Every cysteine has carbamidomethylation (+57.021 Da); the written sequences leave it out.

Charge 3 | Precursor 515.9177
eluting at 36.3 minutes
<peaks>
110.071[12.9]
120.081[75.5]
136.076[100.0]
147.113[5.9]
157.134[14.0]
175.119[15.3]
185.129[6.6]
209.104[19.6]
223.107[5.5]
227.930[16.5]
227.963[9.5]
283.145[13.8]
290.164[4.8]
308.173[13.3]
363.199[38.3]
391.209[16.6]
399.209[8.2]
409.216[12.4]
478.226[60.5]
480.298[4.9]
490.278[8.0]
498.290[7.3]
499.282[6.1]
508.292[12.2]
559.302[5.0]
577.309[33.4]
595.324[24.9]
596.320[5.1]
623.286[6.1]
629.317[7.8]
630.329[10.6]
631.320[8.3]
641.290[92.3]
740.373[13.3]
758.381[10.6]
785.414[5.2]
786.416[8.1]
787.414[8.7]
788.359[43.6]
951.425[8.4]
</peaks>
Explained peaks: 175.119 [y1]; 363.199 [y3]; 478.226 [y4]; 641.290 [y5]; 788.359 [y6]; 951.425 [y7]; 209.104 [b2]; 308.173 [b3]; 409.216 [b4]; 508.292 [b5]; 595.324 [b6]; 758.381 [b7]; 623.286 [y5-H2O]; 290.164 [b3-H2O]; 391.209 [b4-H2O]; 490.278 [b5-H2O]; 577.309 [b6-H2O]; 740.373 [b7-H2O]; 110.071 [immonium H]; 120.081 [immonium F]; 136.076 [immonium Y]
Top hit: HAVTVSYFYDSTR
ID confidence: 99%
Runners-up: none in contention
PTMs: none | Theoretical neutral mass: 1544.7260 Da | Precursor error: +3.4 ppm | Intensity explained: 80% | Neutral mass: 1544.731 Da

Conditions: Species listed for the study: Mus musculus and Heterocephalus glaber. Experimental condition: extract: in-gel tryptic digest. The proteins had been digested by trypsin. The fragmentation method was HCD, and the measurements were made on Orbitrap Exploris 480.